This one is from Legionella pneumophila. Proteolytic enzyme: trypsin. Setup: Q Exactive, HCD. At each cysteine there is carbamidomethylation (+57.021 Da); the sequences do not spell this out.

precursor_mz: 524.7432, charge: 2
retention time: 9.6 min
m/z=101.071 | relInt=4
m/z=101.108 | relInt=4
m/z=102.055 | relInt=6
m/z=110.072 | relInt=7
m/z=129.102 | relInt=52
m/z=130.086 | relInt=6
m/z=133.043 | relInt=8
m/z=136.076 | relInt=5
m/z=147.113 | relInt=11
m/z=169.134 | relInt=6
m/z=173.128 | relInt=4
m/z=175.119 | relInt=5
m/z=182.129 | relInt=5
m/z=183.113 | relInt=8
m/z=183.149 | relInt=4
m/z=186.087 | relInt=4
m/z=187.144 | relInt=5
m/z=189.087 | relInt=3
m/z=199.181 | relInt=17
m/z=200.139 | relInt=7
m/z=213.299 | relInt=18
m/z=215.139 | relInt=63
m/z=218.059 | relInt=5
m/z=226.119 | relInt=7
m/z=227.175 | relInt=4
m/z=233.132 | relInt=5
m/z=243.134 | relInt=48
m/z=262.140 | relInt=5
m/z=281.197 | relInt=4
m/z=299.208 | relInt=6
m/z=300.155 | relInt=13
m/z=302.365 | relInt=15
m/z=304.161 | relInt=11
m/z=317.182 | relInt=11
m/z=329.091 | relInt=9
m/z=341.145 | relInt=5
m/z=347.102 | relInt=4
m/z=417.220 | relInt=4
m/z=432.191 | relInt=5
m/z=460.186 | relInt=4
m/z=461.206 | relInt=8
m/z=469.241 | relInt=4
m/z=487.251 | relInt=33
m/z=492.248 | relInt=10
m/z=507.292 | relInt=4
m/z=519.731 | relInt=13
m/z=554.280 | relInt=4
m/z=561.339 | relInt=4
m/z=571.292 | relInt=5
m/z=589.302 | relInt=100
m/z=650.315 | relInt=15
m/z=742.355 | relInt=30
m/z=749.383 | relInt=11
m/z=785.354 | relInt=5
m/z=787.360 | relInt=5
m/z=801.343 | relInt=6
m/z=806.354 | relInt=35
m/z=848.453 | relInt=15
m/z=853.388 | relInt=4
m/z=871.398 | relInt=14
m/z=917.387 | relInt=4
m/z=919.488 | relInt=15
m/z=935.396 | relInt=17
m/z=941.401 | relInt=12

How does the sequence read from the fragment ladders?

The precursor ion at m/z 524.7432 carries charge 2+, so its neutral mass is 1047.472 Da.

y-ion ladder, read starting at the C-terminus, from H2O plus a proton (19.018):
y1 147.113: +128.095 = K
y ion 492.248: +345.135 = a gap, not read here
y ion 589.302: +97.054 = P
y ion 806.354: +217.052 = perhaps C(+57.02) + G (order unknown)
y ion 935.396: +129.042 = E
Last y -> MH+ (whole peptide): 113.08 = L/I

Here is the b series, read from the N-terminus and starting from a proton (1.007):
b2 243.134: +242.127 = perhaps E + L/I, or K + N (order unknown)
b3 300.155: +57.021 = G
b4 460.186: +160.031 = C(+57.02)

The steps fix LEGCP[gap 345.135]K, where a mass stands for residues that they leave open. Leu and Ile weigh the same, so both are written L.

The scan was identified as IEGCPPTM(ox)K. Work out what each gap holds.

- PTM(ox): calculated 345.136, observed 345.135
Total: 1047.473 Da calculated, 1047.472 Da from the precursor.

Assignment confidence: 99%
Fragment ions: immonium K (101.108); immonium E (102.055); y_1-H2O (129.102); y_1-NH3 (130.086); immonium C(cam) (133.043); y_1 (147.113); a_2 (215.139); b_2 (243.134); b_3 (300.155); EGC-H2O internal (329.091); EGC internal (347.102); a_4 (432.191); b_4 (460.186); y_4 (492.248); y_5-H2O (571.292); y_5 (589.302); y_7-CH4SO (742.355); y_7 (806.354); y_8-CH4SO (871.398); y_8-H2O (917.387); y_8 (935.396)